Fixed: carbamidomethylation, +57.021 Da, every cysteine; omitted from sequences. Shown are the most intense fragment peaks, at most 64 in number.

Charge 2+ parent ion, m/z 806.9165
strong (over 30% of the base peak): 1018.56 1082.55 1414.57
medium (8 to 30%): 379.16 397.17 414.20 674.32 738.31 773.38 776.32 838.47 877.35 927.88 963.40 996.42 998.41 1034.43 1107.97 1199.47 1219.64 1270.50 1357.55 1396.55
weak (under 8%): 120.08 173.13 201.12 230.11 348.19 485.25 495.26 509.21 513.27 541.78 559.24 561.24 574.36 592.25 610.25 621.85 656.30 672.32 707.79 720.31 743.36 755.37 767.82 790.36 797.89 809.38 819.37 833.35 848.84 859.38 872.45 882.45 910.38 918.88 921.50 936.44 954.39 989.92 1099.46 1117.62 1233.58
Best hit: QTTTVPM[+15.9949]TYTQVVK
Estimated confidence: strong
Not ruled out: n/a
PTMs: oxidation on M7 | Theoretical neutral mass: 1611.8178 Da | Mass error: +0.4 ppm | Bond coverage: 4 of 13 | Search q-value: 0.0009
Ions assigned: {"1018.56": "y9-CH4SO+", "1082.55": "y9+", "838.47": "y7+", "414.20": "b4-H2O+", "541.78": "y9++", "1117.62": "y10-CH4SO+", "574.36": "y5+", "859.38": "b8-NH3+", "513.27": "b5-H2O+", "230.11": "b2+"}

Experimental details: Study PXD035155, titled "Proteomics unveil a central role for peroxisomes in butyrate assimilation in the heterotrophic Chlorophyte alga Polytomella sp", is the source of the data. Sample source (organism): Polytomella sp. SAG 198.80. Conditions of this sample: strain: SAG 198.80; material: cells; medium: HBP medium with butyrate (1 gC/L); time: exponential growth phase. Protease used: trypsin. For these measurements the instrument was Q Exactive HF.